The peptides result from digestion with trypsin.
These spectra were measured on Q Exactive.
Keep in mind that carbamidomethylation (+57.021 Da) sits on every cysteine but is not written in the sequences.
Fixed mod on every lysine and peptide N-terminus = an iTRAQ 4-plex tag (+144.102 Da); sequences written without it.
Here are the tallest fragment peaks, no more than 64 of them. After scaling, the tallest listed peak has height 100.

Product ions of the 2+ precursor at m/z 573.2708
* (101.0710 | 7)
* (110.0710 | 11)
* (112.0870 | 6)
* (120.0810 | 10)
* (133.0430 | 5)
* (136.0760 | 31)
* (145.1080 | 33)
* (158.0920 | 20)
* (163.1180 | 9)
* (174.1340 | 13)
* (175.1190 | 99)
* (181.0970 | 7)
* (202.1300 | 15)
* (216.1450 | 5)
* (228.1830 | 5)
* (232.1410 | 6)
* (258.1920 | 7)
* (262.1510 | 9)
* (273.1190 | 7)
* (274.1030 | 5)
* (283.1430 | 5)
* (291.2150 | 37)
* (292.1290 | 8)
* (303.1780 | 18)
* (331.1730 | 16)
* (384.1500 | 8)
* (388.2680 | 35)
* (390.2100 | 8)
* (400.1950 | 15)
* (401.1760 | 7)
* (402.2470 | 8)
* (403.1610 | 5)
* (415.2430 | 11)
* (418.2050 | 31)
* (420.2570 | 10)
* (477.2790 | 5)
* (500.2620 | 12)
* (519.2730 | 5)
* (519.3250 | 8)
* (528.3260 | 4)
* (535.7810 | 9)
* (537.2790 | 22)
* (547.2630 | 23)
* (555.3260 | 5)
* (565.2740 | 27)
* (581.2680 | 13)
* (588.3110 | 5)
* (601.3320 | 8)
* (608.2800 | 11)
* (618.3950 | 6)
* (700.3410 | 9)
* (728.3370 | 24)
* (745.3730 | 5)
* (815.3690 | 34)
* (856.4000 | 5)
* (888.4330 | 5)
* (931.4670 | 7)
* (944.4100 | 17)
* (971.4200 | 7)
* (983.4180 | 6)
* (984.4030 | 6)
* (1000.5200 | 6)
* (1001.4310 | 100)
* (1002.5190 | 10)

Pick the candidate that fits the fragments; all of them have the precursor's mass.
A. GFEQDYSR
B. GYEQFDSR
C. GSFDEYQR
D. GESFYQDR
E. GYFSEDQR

GESFYQDR, option D. Matches (b and y ions) = 5 for A, 5 for B, 5 for C, 11 for D and 7 for E.

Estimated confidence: 99%
Explained peaks: y1 175.12 | y6 815.37 | whole tag 145.11 | Imm-Y 136.08 | b3 418.21 | b4 565.27 | b5 728.34 | b4-H2O 547.26 | a4 537.28 | y1-NH3 158.09 | a2 303.18 | y7 944.41 | b2 331.17 | b3-H2O 400.20 | b1 202.13 | a1 174.13 | y4 581.27 | Imm-F 120.08 | a5 700.34 | internal YQ 292.13 | a3 390.21 | Imm-Q 101.07 | y3-NH3 401.18 | b7 971.42 | y2-NH3 273.12 | Imm-R-NH3 112.09 | b6 856.40